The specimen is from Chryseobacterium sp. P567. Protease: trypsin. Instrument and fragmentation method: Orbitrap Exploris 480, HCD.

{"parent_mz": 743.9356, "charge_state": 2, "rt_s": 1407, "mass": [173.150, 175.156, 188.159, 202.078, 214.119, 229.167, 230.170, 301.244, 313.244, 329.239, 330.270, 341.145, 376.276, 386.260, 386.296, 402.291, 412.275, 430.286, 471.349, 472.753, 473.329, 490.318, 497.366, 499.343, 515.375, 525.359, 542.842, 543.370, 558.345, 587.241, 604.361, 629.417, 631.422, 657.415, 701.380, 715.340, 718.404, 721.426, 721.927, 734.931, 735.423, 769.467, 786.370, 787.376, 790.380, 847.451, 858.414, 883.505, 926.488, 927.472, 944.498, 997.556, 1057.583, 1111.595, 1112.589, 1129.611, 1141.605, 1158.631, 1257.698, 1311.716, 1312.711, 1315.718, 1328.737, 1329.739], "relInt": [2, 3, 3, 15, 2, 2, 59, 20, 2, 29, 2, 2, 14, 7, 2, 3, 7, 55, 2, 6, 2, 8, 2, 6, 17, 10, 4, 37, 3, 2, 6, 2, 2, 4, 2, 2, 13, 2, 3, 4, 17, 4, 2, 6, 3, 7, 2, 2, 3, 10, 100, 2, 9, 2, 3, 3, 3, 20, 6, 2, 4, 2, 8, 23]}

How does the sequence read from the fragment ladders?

Precursor: m/z 743.9356; charge: 2+; neutral mass: 1485.857 Da.

Take water plus a proton (19.018) as the start and read the y series from the C-terminus:
y1 376.276: +357.258 = K(+229.16)
y2 490.318: +114.042 = N
y3 604.361: +114.043 = N
y4 718.404: +114.043 = N
y5 847.451: +129.047 = E
y6 944.498: +97.047 = P
y7 1057.583: +113.085 = L/I
y8 1158.631: +101.048 = T
From the last y ion up to MH+: 328.23 = V with the terminal +229.16

b ions: N-terminus first, starting mass one proton (1.007):
b1 329.239: +328.232 = V with the terminal +229.16
b2 430.286: +101.047 = T
b3 543.370: +113.084 = L/I
b5 769.467: +226.097 = maybe E + P; order not shown
b6 883.505: +114.038 = N
b7 997.556: +114.051 = N
b8 1111.595: +114.039 = N
The last b ion falls 357.26 short of MH+ minus water, which corresponds to K(+229.16)

(+229.16)-VTIPENNNK(+229.16) matches; calculated mass 1485.856 Da. Telling L from I takes more than these masses.

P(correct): 99%
Interpreted peaks: 230.170 is tag ion, 301.244 is a1, 329.239 is b1, 341.145 is int. PEN, 376.276 is y1, 402.291 is a2, 412.275 is b2-H2O, 430.286 is b2, 472.753 is y6++, 490.318 is y2, 515.375 is a3, 525.359 is b3-H2O, 543.370 is b3, 604.361 is y3, 701.380 is y4-NH3, 718.404 is y4, 734.931 is prec-H2O++, 735.423 is prec-NH3++, 769.467 is b5, 847.451 is y5, 883.505 is b6, 926.488 is y6-H2O, 927.472 is y6-NH3, 944.498 is y6, 997.556 is b7, 1057.583 is y7, 1111.595 is b8, 1112.589 is b8 iso1, 1141.605 is y8-NH3, 1158.631 is y8